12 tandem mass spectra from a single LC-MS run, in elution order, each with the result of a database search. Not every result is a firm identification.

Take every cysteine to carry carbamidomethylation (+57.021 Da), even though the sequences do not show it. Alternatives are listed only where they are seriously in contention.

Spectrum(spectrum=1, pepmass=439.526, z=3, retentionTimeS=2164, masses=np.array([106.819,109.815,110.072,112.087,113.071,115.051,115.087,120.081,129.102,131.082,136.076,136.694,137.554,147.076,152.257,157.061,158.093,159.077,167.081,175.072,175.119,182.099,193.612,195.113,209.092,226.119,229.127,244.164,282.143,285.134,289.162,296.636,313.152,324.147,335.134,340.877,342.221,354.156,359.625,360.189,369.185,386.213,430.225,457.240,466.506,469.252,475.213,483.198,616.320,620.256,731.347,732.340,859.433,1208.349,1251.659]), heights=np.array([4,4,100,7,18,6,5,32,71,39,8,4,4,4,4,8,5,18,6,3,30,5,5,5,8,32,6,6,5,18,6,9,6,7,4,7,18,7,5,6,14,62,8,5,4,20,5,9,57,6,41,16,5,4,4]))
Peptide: ASSNKDFT[+79.9663]PNR
Confidence: 0.98
Mods: phosphorylation on T8
Chemical formula: C51H82N17O22P
Identified fragments: 112.09 -> imm(R-NH3), 120.08 -> imm(F), 131.08 -> a2, 147.08 -> internal-SS-CO, 157.06 -> internal-SS-H2O, 158.09 -> y1-NH3, 159.08 -> b2, 175.07 -> internal-SS, 175.12 -> y1, 193.61 -> y3^2, 289.16 -> y2, 369.19 -> y3-NH3, 386.21 -> y3, 430.23 -> y7-H3PO4^2, 469.25 -> y4-H3PO4, 616.32 -> y5-H3PO4, 731.35 -> y6-H3PO4

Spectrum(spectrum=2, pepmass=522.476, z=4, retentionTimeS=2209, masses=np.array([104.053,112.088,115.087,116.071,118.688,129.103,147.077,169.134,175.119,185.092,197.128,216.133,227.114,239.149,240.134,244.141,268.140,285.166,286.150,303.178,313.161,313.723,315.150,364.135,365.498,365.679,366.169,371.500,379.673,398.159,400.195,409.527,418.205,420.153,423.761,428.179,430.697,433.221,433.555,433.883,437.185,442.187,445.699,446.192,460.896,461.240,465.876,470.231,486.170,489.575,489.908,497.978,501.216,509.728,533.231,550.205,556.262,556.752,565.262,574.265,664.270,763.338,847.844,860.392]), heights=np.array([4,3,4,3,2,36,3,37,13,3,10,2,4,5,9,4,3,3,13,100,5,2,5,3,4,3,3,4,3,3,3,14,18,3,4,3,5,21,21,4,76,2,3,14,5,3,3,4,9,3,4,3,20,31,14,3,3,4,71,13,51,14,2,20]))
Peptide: SRS[+79.9663]CREDQKPVMDDQR
Confidence: 0.95
Mods: phosphorylation on S3
Chemical formula: C77H132N29O33PS2
Identified fragments: 104.05 -> imm(M), 112.09 -> imm(R-NH3), 169.13 -> internal-PV-CO, 175.12 -> y1, 197.13 -> internal-PV, 227.11 -> b2-NH3, 244.14 -> b2, 285.17 -> y2-H2O, 286.15 -> y2-NH3, 303.18 -> y2, 313.16 -> b3-H3PO4, 315.15 -> b5-H3PO4^2, 364.14 -> b5^2, 379.67 -> b6-H3PO4^2, 400.20 -> y3-H2O, 418.21 -> y3, 420.15 -> b6-NH3^2, 430.70 -> y7^2, 437.19 -> b7-H3PO4^2, 442.19 -> b10^3, 486.17 -> b7^2, 497.98 -> p-H3PO4^4, 501.22 -> b8-H3PO4^2, 533.23 -> y4, 550.21 -> b8^2, 565.26 -> b9-H3PO4^2, 664.27 -> y5, 763.34 -> y6, 860.39 -> y7

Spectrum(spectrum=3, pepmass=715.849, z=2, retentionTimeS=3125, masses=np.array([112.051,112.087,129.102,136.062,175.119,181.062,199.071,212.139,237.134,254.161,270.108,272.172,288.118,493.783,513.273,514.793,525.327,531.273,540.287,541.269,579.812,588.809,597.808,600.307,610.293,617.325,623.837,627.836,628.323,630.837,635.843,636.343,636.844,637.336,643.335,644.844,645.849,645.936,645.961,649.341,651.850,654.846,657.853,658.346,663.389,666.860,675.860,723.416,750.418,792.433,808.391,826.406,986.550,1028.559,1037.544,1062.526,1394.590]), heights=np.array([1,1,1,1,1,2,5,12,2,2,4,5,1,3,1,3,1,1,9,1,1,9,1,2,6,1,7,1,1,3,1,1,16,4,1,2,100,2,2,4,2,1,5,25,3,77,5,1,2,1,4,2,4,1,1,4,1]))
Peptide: [+42.0106]-SSAPRS[+79.9663]PTPRPR
Confidence: 0.90
Runners-up: [+42.0106]-SSAPRSPT[+79.9663]PRPR [0.05]
Mods: acetylation on the N-terminus and phosphorylation on S6
Chemical formula: C56H96N21O21P
Identified fragments for the leading candidate: 112.09 -> imm(R-NH3), 175.12 -> y1, 199.07 -> b2-H2O, 254.16 -> y2-H2O, 270.11 -> b3-H2O, 272.17 -> y2, 288.12 -> b3, 525.33 -> y4, 531.27 -> b10-H3PO4^2, 541.27 -> b5, 579.81 -> b11-H3PO4^2, 610.29 -> b6-H3PO4, 666.86 -> p-H3PO4^2, 723.42 -> y6, 808.39 -> b8-H3PO4

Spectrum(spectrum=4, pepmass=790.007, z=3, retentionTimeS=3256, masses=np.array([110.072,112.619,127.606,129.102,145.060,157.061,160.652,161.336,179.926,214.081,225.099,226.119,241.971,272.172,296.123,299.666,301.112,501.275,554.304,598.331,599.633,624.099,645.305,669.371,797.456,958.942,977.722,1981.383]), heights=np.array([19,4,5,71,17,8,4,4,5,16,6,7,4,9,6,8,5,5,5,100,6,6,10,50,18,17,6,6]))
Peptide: GSSSSS[+79.9663]PEHSASSDSTKAPQTPR
Confidence: 0.20
Runners-up: GSSSSSPEHSASS[+79.9663]DSTKAPQTPR [0.15]; GSSSSSPEHSASSDS[+79.9663]TKAPQTPR [0.15]; GSSSSSPEHSAS[+79.9663]SDSTKAPQTPR [0.10]
Identified fragments for the leading candidate: 110.07 -> imm(H), 145.06 -> b2, 214.08 -> b3-H2O, 225.10 -> internal-HS, 226.12 -> internal-PQ, 272.17 -> y2, 299.67 -> y5^2, 301.11 -> b4-H2O, 501.28 -> y4, 598.33 -> y5, 669.37 -> y6, 797.46 -> y7

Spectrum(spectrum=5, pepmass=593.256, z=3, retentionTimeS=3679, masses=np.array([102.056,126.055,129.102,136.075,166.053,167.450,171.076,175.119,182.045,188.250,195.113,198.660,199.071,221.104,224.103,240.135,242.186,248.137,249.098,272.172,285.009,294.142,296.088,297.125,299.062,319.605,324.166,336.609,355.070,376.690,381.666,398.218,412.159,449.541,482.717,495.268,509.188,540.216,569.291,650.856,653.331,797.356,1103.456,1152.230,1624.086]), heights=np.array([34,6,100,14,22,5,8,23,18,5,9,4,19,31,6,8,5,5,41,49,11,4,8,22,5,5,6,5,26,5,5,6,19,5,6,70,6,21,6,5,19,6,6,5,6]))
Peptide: [-17.0265]-QHYQKETESAPGS[+79.9663]PR
Confidence: 0.99
Mods: cyclisation to pyroglutamate on the N-terminus and phosphorylation on S13
Chemical formula: C72H109N22O29P
Identified fragments: 102.06 -> imm(E), 136.08 -> imm(Y), 175.12 -> y1, 221.10 -> a2, 248.14 -> y5-H3PO4^2, 249.10 -> b2, 272.17 -> y2, 297.13 -> y5^2, 398.22 -> y4-H3PO4, 412.16 -> b3, 495.27 -> y5-H3PO4, 540.22 -> b4, 653.33 -> y7-H3PO4, 797.36 -> b6

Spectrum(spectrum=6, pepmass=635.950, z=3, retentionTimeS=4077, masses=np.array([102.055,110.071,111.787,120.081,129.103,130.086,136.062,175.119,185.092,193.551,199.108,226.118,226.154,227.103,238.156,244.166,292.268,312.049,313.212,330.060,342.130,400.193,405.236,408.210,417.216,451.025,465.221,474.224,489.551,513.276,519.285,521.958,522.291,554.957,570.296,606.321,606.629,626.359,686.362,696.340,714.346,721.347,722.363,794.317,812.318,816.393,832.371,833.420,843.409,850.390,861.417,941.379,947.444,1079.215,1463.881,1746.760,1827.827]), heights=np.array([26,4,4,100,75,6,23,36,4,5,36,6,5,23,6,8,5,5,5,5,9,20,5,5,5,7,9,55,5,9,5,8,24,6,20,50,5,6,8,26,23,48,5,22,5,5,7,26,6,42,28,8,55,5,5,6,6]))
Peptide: ASSRVS[+79.9663]GSFPEDSSKER
Confidence: 0.40
Runners-up: ASS[+79.9663]RVSGSFPEDSSKER [0.30]; AS[+79.9663]SRVSGSFPEDSSKER [0.25]
Identified fragments for the leading candidate: 102.06 -> imm(E), 120.08 -> imm(F), 175.12 -> y1, 199.11 -> internal-PE-CO, 227.10 -> internal-PE, 342.13 -> internal-PED, 465.22 -> y8-H2O^2, 474.22 -> y8^2, 519.29 -> y4, 570.30 -> b6-H3PO4, 606.32 -> y5, 714.35 -> b8-H3PO4, 721.35 -> y6, 794.32 -> b8-H2O, 832.37 -> y7-H2O, 850.39 -> y7, 861.42 -> b9-H3PO4, 941.38 -> b9-H2O, 947.44 -> y8

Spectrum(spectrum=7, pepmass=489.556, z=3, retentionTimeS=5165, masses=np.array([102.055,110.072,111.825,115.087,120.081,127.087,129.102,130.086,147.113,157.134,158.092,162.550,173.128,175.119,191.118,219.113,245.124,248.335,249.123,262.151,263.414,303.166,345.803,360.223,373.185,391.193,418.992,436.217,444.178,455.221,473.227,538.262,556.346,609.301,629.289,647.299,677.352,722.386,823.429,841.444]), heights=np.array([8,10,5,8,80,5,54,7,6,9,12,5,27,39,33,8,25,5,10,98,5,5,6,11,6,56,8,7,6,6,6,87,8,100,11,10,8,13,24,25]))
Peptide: SSKS[+79.9663]STSLAFESR
Confidence: 0.30
Runners-up: SSKSS[+79.9663]TSLAFESR [0.30]; SSKSST[+79.9663]SLAFESR [0.15]; SSKSSTS[+79.9663]LAFESR [0.15]
Identified fragments for the leading candidate: 102.06 -> imm(E), 120.08 -> imm(F), 158.09 -> y1-NH3, 175.12 -> y1, 191.12 -> internal-AF-CO, 219.11 -> internal-AF, 245.12 -> y2-NH3, 262.15 -> y2, 303.17 -> b3, 373.19 -> y3-H2O, 391.19 -> y3, 538.26 -> y4, 609.30 -> y5, 647.30 -> b7-H3PO4, 722.39 -> y6

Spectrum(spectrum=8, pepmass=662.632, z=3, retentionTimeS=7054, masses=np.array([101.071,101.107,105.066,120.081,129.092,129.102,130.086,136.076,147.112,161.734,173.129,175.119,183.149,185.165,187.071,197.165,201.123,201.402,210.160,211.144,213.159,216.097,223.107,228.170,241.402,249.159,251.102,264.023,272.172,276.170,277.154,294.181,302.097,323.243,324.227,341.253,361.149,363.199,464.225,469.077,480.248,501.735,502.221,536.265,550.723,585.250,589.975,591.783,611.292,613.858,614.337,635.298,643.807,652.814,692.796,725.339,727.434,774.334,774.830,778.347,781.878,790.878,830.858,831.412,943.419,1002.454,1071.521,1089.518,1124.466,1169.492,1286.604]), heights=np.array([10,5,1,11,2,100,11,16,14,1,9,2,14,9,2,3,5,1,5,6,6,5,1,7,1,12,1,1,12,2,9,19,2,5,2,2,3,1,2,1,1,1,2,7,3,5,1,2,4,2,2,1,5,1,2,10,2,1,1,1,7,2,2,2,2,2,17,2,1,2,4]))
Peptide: KVIYSQPS[+79.9663]ARS[+79.9663]EGEFK
Confidence: 0.90
Runners-up: KVIYS[+79.9663]QPSARS[+79.9663]EGEFK [0.05]
Mods: phosphorylation on S8 and phosphorylation on S11
Chemical formula: C81H130N22O32P2
Identified fragments for the leading candidate: 101.07 -> imm(Q), 101.11 -> a1, 120.08 -> imm(F), 129.10 -> y1-H2O, 130.09 -> y1-NH3, 136.08 -> imm(Y), 147.11 -> y1, 210.16 -> b2-H2O, 211.14 -> b2-NH3, 228.17 -> b2, 276.17 -> y2-H2O, 277.15 -> y2-NH3, 294.18 -> y2, 323.24 -> b3-H2O, 324.23 -> b3-NH3, 341.25 -> b3, 480.25 -> y4, 502.22 -> y8^2, 585.25 -> y10-H3PO4^2, 692.80 -> y12-H3PO4^2, 774.33 -> y13-H3PO4^2, 774.83 -> y13-H3PO4^2 isotope, 830.86 -> y14-H3PO4^2, 1169.49 -> y10-H3PO4

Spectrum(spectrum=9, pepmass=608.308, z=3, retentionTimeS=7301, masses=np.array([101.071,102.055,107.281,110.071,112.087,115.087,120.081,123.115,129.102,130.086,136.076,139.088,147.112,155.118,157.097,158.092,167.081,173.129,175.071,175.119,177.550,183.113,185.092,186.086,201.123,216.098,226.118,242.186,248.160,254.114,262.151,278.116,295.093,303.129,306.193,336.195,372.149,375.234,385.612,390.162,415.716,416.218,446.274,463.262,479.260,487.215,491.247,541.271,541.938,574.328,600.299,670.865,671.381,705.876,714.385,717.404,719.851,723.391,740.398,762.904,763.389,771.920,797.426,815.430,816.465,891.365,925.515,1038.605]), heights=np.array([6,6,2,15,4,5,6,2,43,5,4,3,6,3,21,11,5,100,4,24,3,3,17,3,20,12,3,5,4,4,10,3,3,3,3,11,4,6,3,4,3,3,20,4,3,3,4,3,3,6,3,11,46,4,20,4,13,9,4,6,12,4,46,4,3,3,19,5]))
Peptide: SLPSSSQLKGS[+79.9663]PQAISR
Confidence: 0.99
Mods: phosphorylation on S11
Chemical formula: C73H128N23O29P
Identified fragments: 101.07 -> imm(Q), 112.09 -> imm(R-NH3), 157.10 -> internal-PS-CO, 158.09 -> y1-NH3, 167.08 -> internal-PS-H2O, 173.13 -> a2, 175.07 -> internal-SS, 175.12 -> y1, 183.11 -> b2-H2O, 185.09 -> internal-PS, 201.12 -> b2, 216.10 -> internal-SQ, 226.12 -> internal-PQ, 242.19 -> internal-LK, 262.15 -> y2, 303.13 -> internal-SSQ, 336.20 -> y6^2, 375.23 -> y3, 390.16 -> internal-SSSQ, 446.27 -> y4, 463.26 -> y9-H3PO4^2, 487.22 -> internal-PSSSQ, 574.33 -> y5, 600.30 -> internal-PSSSQL, 670.87 -> y13-H3PO4^2, 671.38 -> y6, 714.39 -> y14-H3PO4^2, 719.85 -> y13^2, 740.40 -> y7-H3PO4, 762.90 -> y15-H3PO4^2, 797.43 -> y8-H3PO4, 925.52 -> y9-H3PO4, 1038.61 -> y10-H3PO4

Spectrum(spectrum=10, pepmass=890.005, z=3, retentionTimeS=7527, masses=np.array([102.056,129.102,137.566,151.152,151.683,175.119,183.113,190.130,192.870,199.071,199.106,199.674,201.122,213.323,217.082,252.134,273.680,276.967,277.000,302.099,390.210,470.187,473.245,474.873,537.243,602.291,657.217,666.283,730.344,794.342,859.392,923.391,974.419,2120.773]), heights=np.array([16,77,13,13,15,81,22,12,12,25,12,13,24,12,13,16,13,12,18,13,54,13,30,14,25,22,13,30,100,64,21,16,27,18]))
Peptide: LSSNCSGVEGDVT[+79.9663]DEDEGAEM[+15.9949]SQR
Confidence: 0.40
Runners-up: LSSNCS[+79.9663]GVEGDVTDEDEGAEM[+15.9949]SQR [0.20]; LSS[+79.9663]NCSGVEGDVTDEDEGAEM[+15.9949]SQR [0.20]; LS[+79.9663]SNCSGVEGDVTDEDEGAEM[+15.9949]SQR [0.05]
Identified fragments for the leading candidate: 102.06 -> imm(E), 175.12 -> y1, 183.11 -> b2-H2O, 201.12 -> b2, 302.10 -> internal-EGD, 390.21 -> y3, 473.25 -> y4-CH4SO, 537.24 -> y4, 602.29 -> y5-CH4SO, 666.28 -> y5, 730.34 -> y7-CH4SO, 794.34 -> y7, 859.39 -> y8-CH4SO, 923.39 -> y8, 974.42 -> y9-CH4SO

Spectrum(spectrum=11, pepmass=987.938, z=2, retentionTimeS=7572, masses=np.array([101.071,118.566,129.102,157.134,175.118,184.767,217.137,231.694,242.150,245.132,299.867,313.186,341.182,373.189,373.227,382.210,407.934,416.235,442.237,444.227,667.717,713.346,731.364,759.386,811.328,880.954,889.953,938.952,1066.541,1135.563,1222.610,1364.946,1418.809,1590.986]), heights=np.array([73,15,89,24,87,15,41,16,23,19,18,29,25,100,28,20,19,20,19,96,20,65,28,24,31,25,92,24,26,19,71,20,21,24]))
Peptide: MLQAISPKQS[+79.9663]PSSS[+79.9663]PTR
Confidence: 0.35
Runners-up: MLQAISPKQS[+79.9663]PSSSPT[+79.9663]R [0.30]; MLQAISPKQS[+79.9663]PSS[+79.9663]SPTR [0.10]; MLQAISPKQS[+79.9663]PS[+79.9663]SSPTR [0.05]
Identified fragments for the leading candidate: 101.07 -> imm(Q), 175.12 -> y1, 217.14 -> a2, 242.15 -> internal-LQ, 245.13 -> b2, 313.19 -> internal-LQA, 373.19 -> b3, 416.24 -> a4, 442.24 -> y4-H3PO4, 444.23 -> b4, 713.35 -> y7-H3PO4, 811.33 -> y7, 938.95 -> p-H3PO4^2

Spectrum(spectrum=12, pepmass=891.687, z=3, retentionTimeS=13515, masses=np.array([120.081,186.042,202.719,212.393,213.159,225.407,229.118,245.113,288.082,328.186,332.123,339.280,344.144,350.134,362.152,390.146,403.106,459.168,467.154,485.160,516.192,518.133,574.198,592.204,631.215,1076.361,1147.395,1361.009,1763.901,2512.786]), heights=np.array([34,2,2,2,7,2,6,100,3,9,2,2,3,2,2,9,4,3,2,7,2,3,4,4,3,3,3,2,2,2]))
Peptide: [-17.0265]-QMFSDAGS[+79.9663]GDDALDGDDDLVIDIPE
Confidence: 0.45
Runners-up: [-17.0265]-QMFS[+79.9663]DAGSGDDALDGDDDLVIDIPE [0.10]
Identified fragments for the leading candidate: 120.08 -> imm(F), 213.16 -> internal-LV, 229.12 -> internal-LD, 245.11 -> y2, 288.08 -> internal-GDD, 328.19 -> internal-DLV, 332.12 -> internal-FSD-H2O, 344.14 -> internal-DDL, 350.13 -> internal-FSD, 362.15 -> a3, 390.15 -> b3, 403.11 -> internal-DGDD, 459.17 -> b4-H2O, 574.20 -> b5-H2O, 592.20 -> b5, 1076.36 -> b11-H3PO4, 1147.40 -> b12-H3PO4

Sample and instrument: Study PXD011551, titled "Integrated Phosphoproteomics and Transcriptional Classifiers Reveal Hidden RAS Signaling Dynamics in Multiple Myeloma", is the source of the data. Derived from Homo sapiens. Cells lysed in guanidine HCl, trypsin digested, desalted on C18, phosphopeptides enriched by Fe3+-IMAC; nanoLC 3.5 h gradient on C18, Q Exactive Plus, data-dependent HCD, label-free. Sample details: health: multiple myeloma; strain: MM.1S; extract: phosphopeptide enrichment (Fe3+-IMAC). The digesting enzyme was trypsin. Acquired on Q Exactive Plus with HCD.